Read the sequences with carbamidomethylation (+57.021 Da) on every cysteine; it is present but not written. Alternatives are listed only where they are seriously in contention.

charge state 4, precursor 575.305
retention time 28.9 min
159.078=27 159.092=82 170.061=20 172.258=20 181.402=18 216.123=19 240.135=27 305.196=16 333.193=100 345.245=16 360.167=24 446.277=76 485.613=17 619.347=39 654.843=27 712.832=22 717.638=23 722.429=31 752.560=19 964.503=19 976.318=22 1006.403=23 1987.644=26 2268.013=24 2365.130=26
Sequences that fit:
1. EKLTFLEEDDKDLYILWK | 90%
Modifications: none; Calculated mass: 2297.1831 Da; Bond coverage: 6 of 17; Protein match: Dipeptidyl peptidase 3 (DPP3, Q9NY33); Species: Homo sapiens
Peak identities: y(2) at 333.193, y(3) at 446.277, y(5) at 722.429, y(10)(2+) at 654.843, y(15)(2+) at 964.503, b(5) at 619.347, b(2)-18 at 240.135, imm(W) at 159.092

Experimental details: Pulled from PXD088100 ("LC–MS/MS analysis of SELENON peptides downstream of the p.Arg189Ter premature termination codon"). Species of origin: Homo sapiens. Experimental condition: strain: HEK293; material: cultured cells; genotype: expressing wild-type SELENON (FLAG-tagged); treatment: sodium selenite; dose: 1 µM; extract: FLAG immunoprecipitation, gel-separated. The sample was digested using trypsin. Instrument and fragmentation method: Q Exactive, HCD.